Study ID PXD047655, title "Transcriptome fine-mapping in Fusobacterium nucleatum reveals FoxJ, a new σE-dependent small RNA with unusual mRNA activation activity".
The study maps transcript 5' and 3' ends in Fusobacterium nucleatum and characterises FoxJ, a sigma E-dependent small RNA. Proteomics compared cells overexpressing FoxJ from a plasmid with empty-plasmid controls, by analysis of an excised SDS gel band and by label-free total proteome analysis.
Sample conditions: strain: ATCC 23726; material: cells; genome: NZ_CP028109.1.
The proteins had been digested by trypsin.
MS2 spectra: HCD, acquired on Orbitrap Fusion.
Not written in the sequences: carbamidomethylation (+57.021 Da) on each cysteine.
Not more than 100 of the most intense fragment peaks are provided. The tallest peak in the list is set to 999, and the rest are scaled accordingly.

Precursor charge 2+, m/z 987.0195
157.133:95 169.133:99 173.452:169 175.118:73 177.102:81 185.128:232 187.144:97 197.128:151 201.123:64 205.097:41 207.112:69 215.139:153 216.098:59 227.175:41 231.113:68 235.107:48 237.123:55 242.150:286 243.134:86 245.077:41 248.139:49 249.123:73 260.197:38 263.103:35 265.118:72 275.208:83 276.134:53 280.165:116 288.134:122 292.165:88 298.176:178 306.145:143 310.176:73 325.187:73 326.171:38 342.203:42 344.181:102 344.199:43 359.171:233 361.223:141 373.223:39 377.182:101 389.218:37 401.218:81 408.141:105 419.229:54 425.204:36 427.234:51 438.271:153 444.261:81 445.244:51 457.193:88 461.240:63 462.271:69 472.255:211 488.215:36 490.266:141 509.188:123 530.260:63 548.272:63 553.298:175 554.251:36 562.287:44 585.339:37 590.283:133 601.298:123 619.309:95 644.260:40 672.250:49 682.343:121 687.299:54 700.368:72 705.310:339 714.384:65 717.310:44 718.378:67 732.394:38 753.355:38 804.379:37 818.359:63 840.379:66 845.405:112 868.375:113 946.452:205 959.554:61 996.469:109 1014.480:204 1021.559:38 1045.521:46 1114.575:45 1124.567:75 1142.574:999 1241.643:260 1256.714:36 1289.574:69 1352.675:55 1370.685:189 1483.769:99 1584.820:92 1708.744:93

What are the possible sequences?
1. IAGFTLEVPVTYEDYKK: 99%

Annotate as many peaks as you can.
  275.208 y2
  438.271 y3
  553.298 y4
  682.343 y5
  845.405 y6
  946.452 y7
  1045.521 y8
  1142.574 y9
  1241.643 y10
  1370.685 y11
  1483.769 y12
  1584.820 y13
  185.128 b2
  242.150 b3
  389.218 b4
  490.266 b5
  732.394 b7
  1124.567 y9-H2O
  1352.675 y11-H2O
  472.255 b5-H2O
  585.339 b6-H2O
  714.384 b7-H2O
  157.133 a2
  361.223 a4
  462.271 a5
  276.134 int. AGF
  280.165 int. PVT-H2O
  288.134 int. GFT-H2O
  298.176 int. PVT
  306.145 int. GFT
  326.171 int. EVP
  342.203 int. LEV
  344.181 int. TLE
  377.182 int. AGFT
  408.141 int. YED
  419.229 int. GFTL
  461.240 int. PVTY
  509.188 int. TYED
  590.283 int. PVTYE
  705.310 int. PVTYED

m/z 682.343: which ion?
m/z 682.343 = y5; the last 5 residues (EDYKK), charge 1+.

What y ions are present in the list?
y2, y3, y4, y5, y6, y7, y8, y9, y10, y11, y12 and y13.

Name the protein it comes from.
DUF4367 domain-containing protein (HMPREF0397_0255, D5RAM0), residues 57 to 73.